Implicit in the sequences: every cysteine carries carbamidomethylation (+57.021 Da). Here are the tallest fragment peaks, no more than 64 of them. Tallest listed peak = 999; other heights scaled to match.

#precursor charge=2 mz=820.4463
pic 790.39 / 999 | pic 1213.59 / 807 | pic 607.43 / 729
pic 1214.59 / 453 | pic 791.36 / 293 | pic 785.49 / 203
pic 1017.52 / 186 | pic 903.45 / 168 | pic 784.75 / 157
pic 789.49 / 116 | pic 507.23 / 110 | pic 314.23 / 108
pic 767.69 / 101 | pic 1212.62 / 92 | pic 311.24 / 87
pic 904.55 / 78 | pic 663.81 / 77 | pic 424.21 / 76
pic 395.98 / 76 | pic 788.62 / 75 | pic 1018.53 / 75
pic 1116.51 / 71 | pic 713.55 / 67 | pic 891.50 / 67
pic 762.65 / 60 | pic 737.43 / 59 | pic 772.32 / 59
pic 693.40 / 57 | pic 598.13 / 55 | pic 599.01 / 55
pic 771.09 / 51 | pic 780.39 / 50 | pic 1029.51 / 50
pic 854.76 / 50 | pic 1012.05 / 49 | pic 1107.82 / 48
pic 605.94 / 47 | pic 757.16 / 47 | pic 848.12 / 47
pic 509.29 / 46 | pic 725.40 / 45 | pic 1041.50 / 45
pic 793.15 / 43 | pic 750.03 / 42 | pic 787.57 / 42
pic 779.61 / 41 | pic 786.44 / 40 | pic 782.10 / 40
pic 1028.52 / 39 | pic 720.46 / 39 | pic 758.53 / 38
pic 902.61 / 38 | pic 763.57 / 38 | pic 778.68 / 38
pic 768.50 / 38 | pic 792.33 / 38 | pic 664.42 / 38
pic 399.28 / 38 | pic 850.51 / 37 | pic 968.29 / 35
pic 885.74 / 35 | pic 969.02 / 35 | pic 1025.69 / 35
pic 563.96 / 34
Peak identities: 507.23 [y4], 693.40 [y6], 790.39 [y7], 903.45 [y8], 1017.52 [y9], 509.29 [y9++], 1213.59 [y11], 607.43 [y11++], 663.81 [y12++], 314.23 [b3], 737.43 [b7], 850.51 [b8], 772.32 [y7-H2O], 720.46 [b7-NH3], 399.28 [a4], 791.36 [y7 iso1], 904.55 [y8 iso1], 1018.53 [y9 iso1], 1214.59 [y11 iso1]
Leading candidate: VDVIPVNLPGEHGQR(+10.01)
Estimated probability: 0.99
Next best: -
Mass error: +3.9 ppm
Explained intensity: 63%
Precursor neutral mass: 1638.878 Da

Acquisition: Taxonomy: Homo sapiens. SILAC-labelled (light/medium/heavy) RPE-1 cells lysed in NP40 buffer; GFP nanotrap immunoisolation; pooled beads eluted in LDS buffer; SDS-PAGE separation; LC-MS/MS on LTQ Orbitrap Velos. Recorded for this sample: strain: RPE-1; material: cell lysate; extract: GFP nanotrap immunoprecipitation; silac channels: GFP (light), GFP-SNX3 (medium), GFP-SNX12 (heavy). The peptides come from proteins digested with trypsin. Mass spectrometer LTQ Orbitrap Velos, fragmentation CID. The fragment scans are low resolution (about ±0.5 m/z).